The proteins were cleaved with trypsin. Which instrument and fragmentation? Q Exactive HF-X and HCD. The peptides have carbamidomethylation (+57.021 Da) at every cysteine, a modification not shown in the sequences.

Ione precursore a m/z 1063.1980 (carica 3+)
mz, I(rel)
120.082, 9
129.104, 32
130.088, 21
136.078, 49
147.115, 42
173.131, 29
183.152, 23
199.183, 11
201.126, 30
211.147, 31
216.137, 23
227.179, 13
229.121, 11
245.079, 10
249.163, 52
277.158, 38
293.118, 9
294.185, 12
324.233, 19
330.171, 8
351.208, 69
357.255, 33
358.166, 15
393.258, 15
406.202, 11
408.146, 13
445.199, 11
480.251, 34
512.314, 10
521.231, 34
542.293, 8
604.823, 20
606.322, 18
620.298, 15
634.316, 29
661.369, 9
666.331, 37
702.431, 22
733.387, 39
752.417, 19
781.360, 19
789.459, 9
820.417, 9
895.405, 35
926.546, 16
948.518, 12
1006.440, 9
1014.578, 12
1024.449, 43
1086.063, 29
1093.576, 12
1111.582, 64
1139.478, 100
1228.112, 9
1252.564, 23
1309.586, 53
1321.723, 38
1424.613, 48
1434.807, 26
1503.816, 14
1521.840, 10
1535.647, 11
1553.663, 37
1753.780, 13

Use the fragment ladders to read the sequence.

The precursor ion at m/z 1063.1980 carries charge 3+, so its neutral mass is 3186.572 Da.

y ladder from the C-terminus, baseline water + proton = 19.018:
y1 147.115: +128.097 = K
y2 294.185: +147.070 = F
y3 351.208: +57.023 = G
y4 480.251: +129.043 = E
y5 666.331: +186.080 = W
y6 781.360: +115.029 = D
y7 895.405: +114.045 = N
y8 1024.449: +129.044 = E
y9 1139.478: +115.029 = D
y10 1252.564: +113.086 = L/I
y11 1309.586: +57.022 = G
y12 1424.613: +115.027 = D
y13 1553.663: +129.050 = E
y15 1753.780: +200.117 = a mass that would fit L/I + S, or T + V
The gap from the last y ion to the whole peptide (MH+) is 1433.80, which corresponds to residues left unassigned

Beginning at a proton (1.007), read the b ions from the N-terminus:
b2 277.158: +276.151 = a mass that would fit L/I + Y
b3 406.202: +129.044 = E
b4 521.231: +115.029 = D
b5 634.316: +113.085 = L/I
b6 733.387: +99.071 = V
b7 820.417: +87.030 = S
b8 948.518: +128.101 = K
b9 1111.582: +163.064 = Y
b11 1321.723: +210.141 = a mass that would fit L/I + P
b12 1434.807: +113.084 = L/I
b13 1521.840: +87.033 = S

Between the cleavages of b 1521.840 and y 1553.663, by the precursor mass: 113.08 = L/I

Putting the steps together: <gap 276.151>EDLVSKY<gap 210.141>LSLEDGLDENDWEGFK. This is not a full sequence. Any L could be I.

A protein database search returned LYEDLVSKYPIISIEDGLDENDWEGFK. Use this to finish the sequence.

LY accounts for the 276.151 gap (calc. 276.147).
PI accounts for the 210.141 gap (calc. 210.137).
Calculated mass 3186.528 Da; observed 3186.572 Da.

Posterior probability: 0.99
Peaks accounted for:
| m/z | ion |
|---|---|
| 120.082 | F immonium |
| 129.104 | y1-H2O |
| 130.088 | y1-NH3 |
| 136.078 | Y immonium |
| 147.115 | y1 |
| 173.131 | internal IS-CO |
| 183.152 | internal PI-CO |
| 199.183 | internal II-CO |
| 201.126 | internal IS |
| 211.147 | internal PI |
| 216.137 | internal SK |
| 227.179 | internal II |
| 229.121 | internal DL |
| 245.079 | internal ED |
| 249.163 | a2 |
| 277.158 | b2 |
| 293.118 | internal YE |
| 294.185 | y2 |
| 324.233 | internal PII |
| 330.171 | internal SIE |
| 351.208 | y3 |
| 358.166 | internal EDL |
| 406.202 | b3 |
| 408.146 | internal YED |
| 445.199 | internal SIED |
| 480.251 | y4 |
| 521.231 | b4 |
| 604.823 | b10²⁺ |
| 606.322 | a5 |
| 634.316 | b5 |
| 661.369 | b11²⁺ |
| 666.331 | y5 |
| 733.387 | b6 |
| 752.417 | b13-H2O²⁺ |
| 781.360 | y6 |
| 820.417 | b7 |
| 895.405 | y7 |
| 948.518 | b8 |
| 1006.440 | y8-H2O |
| 1024.449 | y8 |
| 1093.576 | b9-H2O |
| 1111.582 | b9 |
| 1139.478 | y9 |
| 1228.112 | y21²⁺ |
| 1252.564 | y10 |
| 1309.586 | y11 |
| 1321.723 | b11 |
| 1424.613 | y12 |
| 1434.807 | b12 |
| 1503.816 | b13-H2O |
| 1521.840 | b13 |
| 1535.647 | y13-H2O |
| 1553.663 | y13 |
| 1753.780 | y15 |